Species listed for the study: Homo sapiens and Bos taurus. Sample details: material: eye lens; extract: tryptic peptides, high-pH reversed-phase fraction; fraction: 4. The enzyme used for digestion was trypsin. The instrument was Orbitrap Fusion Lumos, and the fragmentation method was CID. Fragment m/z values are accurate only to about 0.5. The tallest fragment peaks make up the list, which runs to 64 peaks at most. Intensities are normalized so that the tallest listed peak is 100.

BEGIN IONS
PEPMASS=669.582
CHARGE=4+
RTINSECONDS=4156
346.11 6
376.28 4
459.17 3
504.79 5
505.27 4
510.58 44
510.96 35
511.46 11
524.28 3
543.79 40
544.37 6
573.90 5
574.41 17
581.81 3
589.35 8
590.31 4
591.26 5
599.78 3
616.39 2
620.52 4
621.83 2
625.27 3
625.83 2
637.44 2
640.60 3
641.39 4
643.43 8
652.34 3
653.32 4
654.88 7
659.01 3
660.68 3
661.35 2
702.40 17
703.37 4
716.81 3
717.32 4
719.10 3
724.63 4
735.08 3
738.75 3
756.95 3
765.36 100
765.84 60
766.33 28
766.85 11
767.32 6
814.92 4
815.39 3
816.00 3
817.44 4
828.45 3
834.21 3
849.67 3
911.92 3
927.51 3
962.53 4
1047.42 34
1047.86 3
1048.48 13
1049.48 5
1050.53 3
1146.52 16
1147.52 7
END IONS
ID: (+229.16)-MEVIDDDVPSFHAHGYQEK(+229.16)
Certainty: secure
Modified residues: a TMT 6/10/11-plex tag on the N-terminus and a TMT 6/10/11-plex tag on K19
Molecular formula: C113[13C]8H181N27[15N]2O37S
Calculated mass: 2674.3103 Da
Matched intensity: 47%
Taxon: Bos taurus
Precursor neutral mass: 2674.299 Da
Residues whose order the peaks leave open: M1-V3, S10-H14, G15-Q17
Fragment ions: 376.28 = y1 | 505.27 = y2 | 510.58 = y11^3 | 543.79 = y12^3 | 589.35 = b3 | 702.40 = b4 | 703.37 = b4+i | 716.81 = y10^2 | 765.36 = y11^2 | 814.92 = y12^2 | 817.44 = b5 | 911.92 = b14^2 | 1047.42 = b7 | 1146.52 = b8 | 1147.52 = b8+i